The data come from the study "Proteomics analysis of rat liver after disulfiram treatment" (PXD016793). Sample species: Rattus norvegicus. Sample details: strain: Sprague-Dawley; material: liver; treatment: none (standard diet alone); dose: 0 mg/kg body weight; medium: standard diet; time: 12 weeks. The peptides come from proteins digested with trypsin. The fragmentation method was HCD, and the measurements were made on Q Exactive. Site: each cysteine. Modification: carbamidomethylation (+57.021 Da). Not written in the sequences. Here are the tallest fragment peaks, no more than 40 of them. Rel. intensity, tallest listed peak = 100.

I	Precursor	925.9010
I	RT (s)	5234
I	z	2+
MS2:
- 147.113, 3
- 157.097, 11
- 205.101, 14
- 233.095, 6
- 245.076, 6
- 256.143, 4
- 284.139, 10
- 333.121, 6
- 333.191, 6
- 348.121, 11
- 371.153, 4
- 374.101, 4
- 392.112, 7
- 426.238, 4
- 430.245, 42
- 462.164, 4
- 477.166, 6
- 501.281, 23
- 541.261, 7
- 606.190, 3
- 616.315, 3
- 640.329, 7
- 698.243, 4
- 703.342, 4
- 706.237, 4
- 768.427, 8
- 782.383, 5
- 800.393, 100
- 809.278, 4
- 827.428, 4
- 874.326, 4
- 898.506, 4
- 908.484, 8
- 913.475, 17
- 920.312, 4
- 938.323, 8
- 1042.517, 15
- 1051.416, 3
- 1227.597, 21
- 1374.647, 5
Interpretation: TMDEM(+15.99)GQEIPSDAPWK - high, 99%
Monoisotopic mass: 1849.7863 Da
Error: +0.6 ppm
Intensity explained: 86%
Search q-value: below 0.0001
Order not shown by the fragments: T1-M2, G6-Q7
Labelled peaks: 800.39: y7; 430.25: y3; 501.28: y4; 1227.60: y11; 913.48: y8; 1042.52: y9; 205.10: a2; 348.12: b3; 284.14: internal PW; 938.32: b8; 392.11: internal DEM(+15.99); 233.10: b2; 477.17: b4; 333.12: internal M(+15.99)GQ; 333.19: y2; 245.08: internal DE; 782.38: y7-18; 1374.65: y12; 371.15: internal PSDA; 703.34: y6; 462.16: internal EM(+15.99)GQ; 256.14: internal PW-28; 920.31: b8-18; 874.33: b8-64; 374.10: internal DEM(+15.99)-18; 809.28: b7; 1051.42: b9; 606.19: b5-18; 147.11: y1; 616.32: y5